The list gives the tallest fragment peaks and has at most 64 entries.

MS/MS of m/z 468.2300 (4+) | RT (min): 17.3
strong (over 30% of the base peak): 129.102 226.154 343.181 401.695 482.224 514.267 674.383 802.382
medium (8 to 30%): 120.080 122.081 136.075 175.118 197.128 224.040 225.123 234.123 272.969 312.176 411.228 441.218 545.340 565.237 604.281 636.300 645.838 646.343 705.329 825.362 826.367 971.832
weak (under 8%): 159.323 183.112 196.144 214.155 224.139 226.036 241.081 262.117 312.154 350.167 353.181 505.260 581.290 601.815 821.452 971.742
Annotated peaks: 175.118 (y1), 312.176 (y2), 441.218 (y3), 604.281 (y4), 705.329 (y5), 802.382 (y6), 401.695 (y6^2+), 514.267 (y8^2+), 343.181 (y8^3+), 636.300 (y10^2+), 505.260 (y8-H2O^2+), 224.139 (b2-H2O), 225.123 (b2-NH3), 353.181 (b3-H2O), 482.224 (b4-H2O), 825.362 (b7-H2O), 214.155 (a2), 226.154 (int. PK), 136.075 (imm(Y)), 826.367 (b7-H2O 13C)
First choice: QLEEVEDPKPTYEHR (high, 99%)
Calculated mass: 1868.8905 Da; Error: +0.2 ppm; Share of listed intensity explained: 55%; Protein's organism: Spironucleus salmonicida

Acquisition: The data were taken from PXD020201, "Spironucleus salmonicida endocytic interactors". The sample was prepared from Spironucleus salmonicida. Sample details: extract: native anti-HA co-immunoprecipitation eluate. The peptides result from digestion with trypsin. For these measurements the instrument was Orbitrap Fusion Lumos.